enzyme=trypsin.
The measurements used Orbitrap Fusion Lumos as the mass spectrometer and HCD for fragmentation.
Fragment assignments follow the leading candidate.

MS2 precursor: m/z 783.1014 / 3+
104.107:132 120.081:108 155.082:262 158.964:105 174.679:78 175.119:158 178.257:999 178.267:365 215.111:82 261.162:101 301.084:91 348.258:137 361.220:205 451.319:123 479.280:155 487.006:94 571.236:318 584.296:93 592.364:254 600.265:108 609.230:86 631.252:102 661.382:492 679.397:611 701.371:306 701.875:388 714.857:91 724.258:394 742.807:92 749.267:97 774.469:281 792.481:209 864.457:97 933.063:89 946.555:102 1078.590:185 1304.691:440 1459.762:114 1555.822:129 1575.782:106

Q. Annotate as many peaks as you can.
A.
ion	m/z
imm(F)	120.081
internal PG	155.082
y1	175.119
internal IF	261.162
y3	361.220
b2	479.280
b3	592.364
b4-H2O	661.382
b4	679.397
y12++	701.371
y12++ isotope	701.875
b5-H2O	774.469
b5	792.481
y7	864.457
b7	946.555
y9	1078.590
y11	1304.691
y14	1555.822

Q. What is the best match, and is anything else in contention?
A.
1) [TMTpro]-SSISIPGPPETLQIFDVSR | firm

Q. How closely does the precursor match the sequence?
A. Taking 783.0991 as the calculated m/z, the error equals +2.9 ppm.